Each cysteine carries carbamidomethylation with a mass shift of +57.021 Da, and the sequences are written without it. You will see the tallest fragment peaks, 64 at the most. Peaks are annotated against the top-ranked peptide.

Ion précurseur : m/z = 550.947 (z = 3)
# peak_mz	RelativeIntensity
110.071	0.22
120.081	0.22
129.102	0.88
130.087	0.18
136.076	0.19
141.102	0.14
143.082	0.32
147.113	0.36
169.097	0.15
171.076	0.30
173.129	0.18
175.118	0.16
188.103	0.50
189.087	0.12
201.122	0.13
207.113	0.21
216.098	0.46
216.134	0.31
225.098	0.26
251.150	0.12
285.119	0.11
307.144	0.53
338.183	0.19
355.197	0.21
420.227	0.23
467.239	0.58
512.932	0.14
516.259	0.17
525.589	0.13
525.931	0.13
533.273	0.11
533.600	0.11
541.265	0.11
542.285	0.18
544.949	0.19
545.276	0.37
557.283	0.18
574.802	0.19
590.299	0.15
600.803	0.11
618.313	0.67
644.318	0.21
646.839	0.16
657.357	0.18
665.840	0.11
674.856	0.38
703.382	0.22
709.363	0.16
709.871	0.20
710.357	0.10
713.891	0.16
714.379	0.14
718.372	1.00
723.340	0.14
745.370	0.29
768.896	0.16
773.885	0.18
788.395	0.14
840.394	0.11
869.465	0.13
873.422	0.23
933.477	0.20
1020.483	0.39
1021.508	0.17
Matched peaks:
mz,ion
718.372,y12++
129.102,y1-H2O+
618.313,y10++
307.144,y2+
188.103,a2+
216.098,b2+
674.856,y11++
545.276,p-NH3+++
147.113,y1+
216.134,int. SK
171.076,int. TS-H2O
745.370,y6+
225.098,int. SH
873.422,y7+
420.227,y3+
120.081,immonium F
110.071,immonium H
644.318,y5+
709.871,y12-H2O++ M+1
574.802,y9++
544.949,p-H2O+++
338.183,int. SHI
130.087,y1-NH3+
173.129,int. SL-CO
557.283,y4+
768.896,y13++
709.363,y12-H2O++
512.932,y13+++
201.122,int. SL
251.150,int. HI
189.087,int. TS
285.119,b3-H2O+
Sequence: NTSLSKFQTSHICK [99%]
Monoisotopic mass: 1649.8195 Da; Order not shown by the fragments: K6-F7

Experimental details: Conditions of this sample: run type: standard. MS2 fragmentation method: HCD. The peptides are synthetic standards.